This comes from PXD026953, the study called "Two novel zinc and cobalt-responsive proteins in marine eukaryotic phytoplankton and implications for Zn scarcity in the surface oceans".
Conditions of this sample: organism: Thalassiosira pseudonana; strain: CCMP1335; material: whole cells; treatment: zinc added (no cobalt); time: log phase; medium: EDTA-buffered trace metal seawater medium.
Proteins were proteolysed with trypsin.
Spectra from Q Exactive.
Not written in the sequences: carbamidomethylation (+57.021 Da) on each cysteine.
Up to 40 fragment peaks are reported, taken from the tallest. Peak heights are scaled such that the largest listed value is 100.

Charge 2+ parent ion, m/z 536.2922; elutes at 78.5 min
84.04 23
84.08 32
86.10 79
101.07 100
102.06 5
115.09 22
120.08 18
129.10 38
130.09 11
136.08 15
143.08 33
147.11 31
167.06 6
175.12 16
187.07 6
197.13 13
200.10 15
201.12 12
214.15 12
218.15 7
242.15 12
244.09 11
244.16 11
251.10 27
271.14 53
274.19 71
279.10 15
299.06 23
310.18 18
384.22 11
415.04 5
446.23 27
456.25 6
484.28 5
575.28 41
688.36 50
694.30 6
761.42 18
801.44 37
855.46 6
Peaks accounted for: y1 = 175.12, y2 = 274.19, y4 = 446.23, y5 = 575.28, y6 = 688.36, y7 = 801.44, b2 = 143.08, b3 = 271.14, b4 = 384.22, y8-H2O^2+ = 456.25, a2 = 115.09, internal-EG = 187.07, internal-AQ = 200.10, internal-QL-CO = 214.15, internal-QL = 242.15, Imm-E-H2O = 84.04, Imm-L/I = 86.10, Imm-Q = 101.07, Imm-E = 102.06
Assignment: AAQLLEGDVR [very strong]
Theoretical neutral mass: 1070.5720 Da
Precursor error: -2.0 ppm
Explained intensity: 66%
Cleavages seen: 7 of 9
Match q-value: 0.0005
Observed mass: 1070.570 Da
Stretches of unproven order: G7-D8